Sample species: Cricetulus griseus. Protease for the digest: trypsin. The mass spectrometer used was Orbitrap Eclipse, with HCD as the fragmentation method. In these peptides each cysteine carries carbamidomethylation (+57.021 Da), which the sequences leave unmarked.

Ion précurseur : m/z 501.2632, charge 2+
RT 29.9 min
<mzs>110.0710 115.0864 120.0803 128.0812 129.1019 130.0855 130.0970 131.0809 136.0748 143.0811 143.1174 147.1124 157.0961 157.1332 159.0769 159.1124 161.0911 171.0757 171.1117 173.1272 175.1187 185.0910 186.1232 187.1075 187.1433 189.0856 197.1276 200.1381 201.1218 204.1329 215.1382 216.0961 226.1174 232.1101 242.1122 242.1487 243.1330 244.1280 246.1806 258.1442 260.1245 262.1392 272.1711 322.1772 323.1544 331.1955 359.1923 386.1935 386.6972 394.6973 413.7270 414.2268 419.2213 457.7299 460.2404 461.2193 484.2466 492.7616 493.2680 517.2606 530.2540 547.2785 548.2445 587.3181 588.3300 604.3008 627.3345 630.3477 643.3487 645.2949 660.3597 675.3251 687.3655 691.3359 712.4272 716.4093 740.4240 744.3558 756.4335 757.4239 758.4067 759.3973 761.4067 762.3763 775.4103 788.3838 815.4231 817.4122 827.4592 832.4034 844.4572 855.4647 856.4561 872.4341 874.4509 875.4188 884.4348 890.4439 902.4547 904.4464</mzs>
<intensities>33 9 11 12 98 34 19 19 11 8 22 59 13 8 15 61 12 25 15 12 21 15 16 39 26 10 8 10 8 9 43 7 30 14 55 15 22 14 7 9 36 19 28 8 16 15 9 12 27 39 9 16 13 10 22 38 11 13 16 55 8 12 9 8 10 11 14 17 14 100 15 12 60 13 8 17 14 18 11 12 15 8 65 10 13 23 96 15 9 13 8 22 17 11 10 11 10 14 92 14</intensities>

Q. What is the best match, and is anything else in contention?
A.
#1 VSGAGLGPSEK (99%)

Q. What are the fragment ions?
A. y(1)-H2O 129.1019; y(1)-NH3 130.0855; y(1) 147.1124; a(2) 159.1124; b(2) 187.1075; int SGA 216.0961; b(3)-H2O 226.1174; int GPS 242.1122; int AGL 242.1487; b(3) 244.1280; y(2)-H2O 258.1442; y(4) 460.2404; y(5) 517.2606; y(6) 630.3477; y(7) 687.3655; y(8) 758.4067; y(9) 815.4231; y(10) 902.4547
Looks chimeric with: TSAVPSPCGK, charge 2, m/z 502.25; its peaks: b(2) 189.0856; y(2) 204.1329; b(3) 260.1245; b(4) 359.1923; y(4) 461.2193; y(5) 548.2445